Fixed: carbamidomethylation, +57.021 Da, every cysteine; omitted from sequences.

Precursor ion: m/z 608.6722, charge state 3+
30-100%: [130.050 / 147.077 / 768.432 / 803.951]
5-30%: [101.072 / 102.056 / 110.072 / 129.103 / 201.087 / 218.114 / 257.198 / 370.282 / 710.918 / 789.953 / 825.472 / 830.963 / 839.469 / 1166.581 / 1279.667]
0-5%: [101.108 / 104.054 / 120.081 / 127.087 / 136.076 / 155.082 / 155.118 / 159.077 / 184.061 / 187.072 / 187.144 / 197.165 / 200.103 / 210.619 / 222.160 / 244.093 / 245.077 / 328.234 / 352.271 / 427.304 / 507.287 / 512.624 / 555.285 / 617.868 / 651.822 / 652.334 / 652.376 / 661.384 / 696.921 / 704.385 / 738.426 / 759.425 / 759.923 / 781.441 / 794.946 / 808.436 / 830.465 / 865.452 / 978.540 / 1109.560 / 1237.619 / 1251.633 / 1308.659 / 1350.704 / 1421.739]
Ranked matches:
1. KKLGPPTQRLDSVDAAQ (99%)
Mods: none
Precursor mass error: +2.6 ppm
Backbone bonds with an ion: 9 of 16
Measured neutral mass: 1822.995 Da
Peak identities:
y1 147.08
y2 218.11
b2 257.20
b2^2 129.10
b3 370.28
b4 427.30
b11^2 617.87
b12^2 661.38
b13^2 710.92
b14^2 768.43
b15^2 803.95
b16^2 839.47
y1-NH3 130.05
y2-H2O 200.10
y2-NH3 201.09
b3-H2O 352.27
b12-H2O^2 652.38
b14-H2O^2 759.43
b14-NH3^2 759.92
b15-H2O^2 794.95
b16-H2O^2 830.47
b16-NH3^2 830.96
a1 101.11
internal GP-CO 127.09
internal GP 155.08
internal DA-CO 159.08
internal DA 187.07
immonium Q 101.07

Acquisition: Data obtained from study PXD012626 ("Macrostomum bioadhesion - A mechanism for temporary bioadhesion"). The origin of the sample is Macrostomum lignano. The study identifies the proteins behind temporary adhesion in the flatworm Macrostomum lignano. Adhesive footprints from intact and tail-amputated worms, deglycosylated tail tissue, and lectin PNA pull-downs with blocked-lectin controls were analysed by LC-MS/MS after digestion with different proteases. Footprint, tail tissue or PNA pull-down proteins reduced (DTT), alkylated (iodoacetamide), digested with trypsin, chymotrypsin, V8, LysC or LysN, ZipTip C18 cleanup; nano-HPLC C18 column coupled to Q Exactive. Sample conditions: strain: DV1; material: tail tissue; extract: deglycosylated. Digestion: Lys-N. Tandem mass spectra were obtained on Q Exactive by means of HCD fragmentation.